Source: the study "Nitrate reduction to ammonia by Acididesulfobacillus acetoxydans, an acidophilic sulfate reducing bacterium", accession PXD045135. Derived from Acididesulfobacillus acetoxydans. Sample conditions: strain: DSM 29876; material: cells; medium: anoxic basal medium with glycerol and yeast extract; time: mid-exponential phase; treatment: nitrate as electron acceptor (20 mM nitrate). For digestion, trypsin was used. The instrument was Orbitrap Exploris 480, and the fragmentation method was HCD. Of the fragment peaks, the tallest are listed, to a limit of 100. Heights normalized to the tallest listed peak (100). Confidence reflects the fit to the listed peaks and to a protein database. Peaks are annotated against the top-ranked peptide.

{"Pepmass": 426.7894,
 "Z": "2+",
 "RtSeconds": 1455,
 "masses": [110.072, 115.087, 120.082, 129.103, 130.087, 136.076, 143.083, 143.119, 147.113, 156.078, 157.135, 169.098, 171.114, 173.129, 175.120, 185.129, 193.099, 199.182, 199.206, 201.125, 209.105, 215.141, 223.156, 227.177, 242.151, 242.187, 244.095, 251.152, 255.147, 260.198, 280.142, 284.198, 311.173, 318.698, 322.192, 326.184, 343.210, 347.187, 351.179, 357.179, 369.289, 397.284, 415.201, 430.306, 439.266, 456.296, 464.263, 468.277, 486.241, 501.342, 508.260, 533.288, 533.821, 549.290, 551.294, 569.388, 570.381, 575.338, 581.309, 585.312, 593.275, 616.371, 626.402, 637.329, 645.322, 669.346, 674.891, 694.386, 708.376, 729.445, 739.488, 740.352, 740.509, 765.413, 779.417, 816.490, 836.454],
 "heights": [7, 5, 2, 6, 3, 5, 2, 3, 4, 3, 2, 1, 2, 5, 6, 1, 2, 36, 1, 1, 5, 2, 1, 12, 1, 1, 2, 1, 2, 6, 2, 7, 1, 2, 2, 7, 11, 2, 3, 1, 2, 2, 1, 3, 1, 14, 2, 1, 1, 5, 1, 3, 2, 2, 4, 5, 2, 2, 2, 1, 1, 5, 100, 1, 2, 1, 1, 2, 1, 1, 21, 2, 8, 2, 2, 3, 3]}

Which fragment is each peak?
y1 +R: 175.120
y3 +PA: 343.210
y4 +I: 456.296
y6 +GI: 626.402
y7 +L: 739.488
b2 +IL: 227.177
b3 +G: 284.198
b4 +I: 397.284
y3-NH3: 326.184
y4-NH3: 439.266
a2: 199.182
a4: 369.289
internal-LG-CO: 143.119
internal-PA: 169.098
internal-LG: 171.114

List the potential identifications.
ILGIIPAR
P(correct): 0.99
Probable second peptide in the scan: AAAHLSLDAGILK (3+, m/z 427.25): b2 143.083, y1 147.113, y2 260.198, b4 351.179, y4 430.306, b5 464.263, y5 501.342, b6 551.294, y6 616.371, y8 816.490